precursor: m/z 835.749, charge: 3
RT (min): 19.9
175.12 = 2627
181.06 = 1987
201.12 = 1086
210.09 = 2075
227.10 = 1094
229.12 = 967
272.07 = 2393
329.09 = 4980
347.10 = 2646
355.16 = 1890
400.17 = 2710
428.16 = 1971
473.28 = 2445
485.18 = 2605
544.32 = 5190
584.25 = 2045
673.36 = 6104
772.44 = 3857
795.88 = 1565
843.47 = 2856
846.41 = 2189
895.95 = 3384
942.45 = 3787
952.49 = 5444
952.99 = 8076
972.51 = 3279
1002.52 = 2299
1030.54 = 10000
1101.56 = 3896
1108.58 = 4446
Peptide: EC[+57.0215]GVGVIVTPEQIEEAVEAAINR, carrying a sodium ion in place of a proton (+21.982 Da) at an undetermined site
Confidence: 0.90
Other possibilities: none
Source protein: Glutamine--tRNA ligase (QARS1, P47897)
Fragment annotation: y1 175.12, y4 473.28, y5 544.32, y6 673.36, y7 772.44, y8 843.47, y9 972.51, y10 1101.56, y14^2 795.88, y15^2 846.41, y16^2 895.95, y17^2 952.49, y19^2 1030.54, y21^2 1108.58, b3 347.10, b2-18 272.07, b3-18 329.09, b4-18 428.16, b5-18 485.18, b6-18 584.25, int(VT) 201.12, int(VE) 229.12, y17^2 isotope 952.99

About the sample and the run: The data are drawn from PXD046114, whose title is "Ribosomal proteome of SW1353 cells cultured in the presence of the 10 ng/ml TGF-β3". The origin of the sample is Homo sapiens. Sample details: strain: SW1353; material: isolated ribosomes (cytoplasmic fraction); treatment: TGF-beta3; dose: 10 ng/ml; time: 3 days; medium: DMEM high glucose with 10% fetal calf serum; extract: sucrose cushion ribosome pellet. Peptides were generated by digestion with trypsin. Spectra were acquired on Q Exactive HF.